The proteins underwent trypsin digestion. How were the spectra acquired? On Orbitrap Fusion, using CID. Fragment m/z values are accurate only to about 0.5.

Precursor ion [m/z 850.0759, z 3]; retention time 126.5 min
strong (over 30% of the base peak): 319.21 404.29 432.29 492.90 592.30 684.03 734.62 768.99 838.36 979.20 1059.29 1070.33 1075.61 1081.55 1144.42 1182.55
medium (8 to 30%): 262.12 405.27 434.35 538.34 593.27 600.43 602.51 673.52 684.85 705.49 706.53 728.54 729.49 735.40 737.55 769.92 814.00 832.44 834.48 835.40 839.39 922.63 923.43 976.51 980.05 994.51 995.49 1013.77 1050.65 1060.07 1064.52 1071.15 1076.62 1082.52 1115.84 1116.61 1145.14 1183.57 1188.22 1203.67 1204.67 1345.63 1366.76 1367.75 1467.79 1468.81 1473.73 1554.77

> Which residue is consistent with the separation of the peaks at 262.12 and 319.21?
The two peaks differ by 57.09; this matches glycine (G), residue mass 57.02.

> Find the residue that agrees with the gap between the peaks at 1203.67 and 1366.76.
Taking the difference yields 163.09, in agreement with tyrosine (Y), residue mass 163.06.

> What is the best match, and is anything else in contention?
(tmtpro)-VPVESC(cam)VQYTSC(cam)ELC(cam)LGSR 99%

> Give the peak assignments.
262.12 y2
319.21 y3
432.29 y4
592.30 y5
705.49 y6
834.48 y7
994.51 y8
1081.55 y9
1182.55 y10
1345.63 y11
673.52 y11^2
1473.73 y12
737.55 y12^2
404.29 b1
600.43 b3
729.49 b4
976.51 b6
1075.61 b7
538.34 b7^2
1203.67 b8
602.51 b8^2
1366.76 b9
684.03 b9^2
1467.79 b10
734.62 b10^2
1554.77 b11
922.63 b13^2
979.20 b14^2
1059.29 b15^2
1115.84 b16^2
1144.42 b17^2
728.54 y12-H2O^2
768.99 b11-H2O^2
405.27 b1+i
593.27 y5+i
706.53 y6+i
835.40 y7+i
995.49 y8+i
1076.62 b7+i
1082.52 y9+i
1183.57 y10+i
1204.67 b8+i
1367.75 b9+i
1468.81 b10+i

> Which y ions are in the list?
y2, y3, y4, y5, y6, y7, y8, y9, y10, y11 and y12.